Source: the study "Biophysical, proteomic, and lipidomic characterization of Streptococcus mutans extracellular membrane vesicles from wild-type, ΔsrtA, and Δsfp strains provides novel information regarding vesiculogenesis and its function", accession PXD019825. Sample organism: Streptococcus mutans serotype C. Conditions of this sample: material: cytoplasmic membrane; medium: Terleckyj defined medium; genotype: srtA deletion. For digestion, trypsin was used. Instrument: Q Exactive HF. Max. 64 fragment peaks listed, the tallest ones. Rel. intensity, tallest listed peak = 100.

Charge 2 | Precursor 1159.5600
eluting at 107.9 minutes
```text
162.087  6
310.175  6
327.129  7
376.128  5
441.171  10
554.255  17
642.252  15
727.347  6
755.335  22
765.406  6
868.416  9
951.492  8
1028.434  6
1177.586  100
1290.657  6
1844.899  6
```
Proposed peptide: AVSGC[Carbamidomethyl]PNDNLIPEWNDLIYK (confidence 90%)
PTMs: carbamidomethylation on C5; Monoisotopic mass: 2317.1049 Da; Matched intensity: 86%; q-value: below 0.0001; Protein's organism: Streptococcus mutans; Neutral mass: 2317.105 Da; Order not shown by the fragments: A1-L10, P12-E13, N15-I18, Y19-K20
Assignments:
```text
162.087  6 = ?
310.175  6 = y2+
327.129  7 = internal PND
376.128  5 = ?
441.171  10 = internal PNDN
554.255  17 = internal PNDNL
642.252  15 = internal PEWND
727.347  6 = ?
755.335  22 = internal PEWNDL
765.406  6 = y6+
868.416  9 = ?
951.492  8 = y7+
1028.434  6 = b10+
1177.586  100 = y9+
1290.657  6 = y10+
1844.899  6 = ?
```